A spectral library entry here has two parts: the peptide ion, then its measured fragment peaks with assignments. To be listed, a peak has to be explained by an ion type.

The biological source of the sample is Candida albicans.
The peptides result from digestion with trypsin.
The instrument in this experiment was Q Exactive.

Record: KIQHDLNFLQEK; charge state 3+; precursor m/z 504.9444
BEGIN PEAKS
110.072 | 299 = imm(H)
120.081 | 420 = imm(F)
129.102 | 999 = y1-H2O+
130.086 | 593 = y1-NH3+
147.113 | 583 = y1+
258.145 | 178 = y2-H2O+
276.155 | 206 = y2+
386.202 | 208 = y3-H2O+
387.187 | 303 = y3-NH3+
404.213 | 185 = y3+
494.238 | 157 = internal IQHD
498.766 | 115 = b8++
507.304 | 242 = b4+
517.299 | 399 = y4+
605.305 | 872 = b5-NH3+
664.366 | 340 = y5+
778.412 | 467 = y6+
832.425 | 372 = b7-NH3+
849.454 | 245 = b7+
891.491 | 119 = y7+
979.498 | 225 = b8-NH3+
1006.514 | 147 = y8+
1143.580 | 141 = y9+
1366.713 | 219 = b11+
END PEAKS
Reliability: very strong

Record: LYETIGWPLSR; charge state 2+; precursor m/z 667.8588
BEGIN PEAKS
102.055 | 58 = imm(E)
136.076 | 586 = imm(Y)
175.119 | 158 = y1+
187.144 | 109 = internal TI-CO
197.129 | 68 = internal TI-H2O
201.124 | 55 = internal LS
215.140 | 83 = internal TI
249.160 | 501 = a2+
277.154 | 300 = b2+
293.113 | 80 = internal YE
406.194 | 55 = b3+
455.261 | 140 = y4-NH3+
472.289 | 439 = y4+
489.235 | 86 = b4-H2O+
507.245 | 71 = b4+
658.367 | 159 = y5+
715.389 | 999 = y6+
828.474 | 279 = y7+
929.517 | 374 = y8+
1058.565 | 421 = y9+
1221.638 | 55 = y10+
END PEAKS
Reliability: very strong

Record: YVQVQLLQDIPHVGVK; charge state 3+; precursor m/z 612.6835
BEGIN PEAKS
129.103 | 625 = y1-H2O+
130.087 | 113 = y1-NH3+
136.076 | 532 = imm(Y)
147.113 | 207 = y1+
235.144 | 500 = a2+
263.140 | 111 = b2+
303.204 | 113 = y3+
341.219 | 112 = internal VQL
356.194 | 89 = internal QVQ
391.199 | 218 = b3+
402.273 | 114 = y4+
490.276 | 160 = internal PHVGV
539.331 | 92 = y5+
636.385 | 999 = y6+
731.408 | 80 = b6+
749.469 | 270 = y7+
864.495 | 310 = y8+
992.553 | 231 = y9+
1105.637 | 189 = y10+
1218.734 | 80 = y11+
END PEAKS
Reliability: very strong